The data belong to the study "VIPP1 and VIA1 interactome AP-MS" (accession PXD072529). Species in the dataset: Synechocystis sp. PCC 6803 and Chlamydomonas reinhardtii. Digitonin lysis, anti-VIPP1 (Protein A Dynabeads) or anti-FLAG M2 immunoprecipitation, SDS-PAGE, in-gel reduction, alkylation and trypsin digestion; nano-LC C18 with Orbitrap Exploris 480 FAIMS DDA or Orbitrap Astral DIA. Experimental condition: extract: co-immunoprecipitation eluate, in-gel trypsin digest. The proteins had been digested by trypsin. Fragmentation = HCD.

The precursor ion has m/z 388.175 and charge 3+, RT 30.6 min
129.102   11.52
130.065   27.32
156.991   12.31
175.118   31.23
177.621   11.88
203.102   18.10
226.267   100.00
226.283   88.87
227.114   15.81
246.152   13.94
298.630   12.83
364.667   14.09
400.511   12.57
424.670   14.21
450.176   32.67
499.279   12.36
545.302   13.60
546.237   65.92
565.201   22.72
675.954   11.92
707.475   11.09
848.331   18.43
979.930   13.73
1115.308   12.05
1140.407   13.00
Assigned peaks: y1 +R 175.118, y3 +C[Carbamidomethyl]D 450.176, y4 +D 565.201, y6 +PW 848.331, y6^2 424.670, y8^2 +SR 546.237
Proposed peptide: ASRPWDC[Carbamidomethyl]DR, probability 99%
Modified residues: carbamidomethylation on C7 | Theoretical neutral mass: 1161.4985 Da | Matched intensity: 30% | Cleavages seen: 5 of 8 | Protein's organism: Chlamydomonas reinhardtii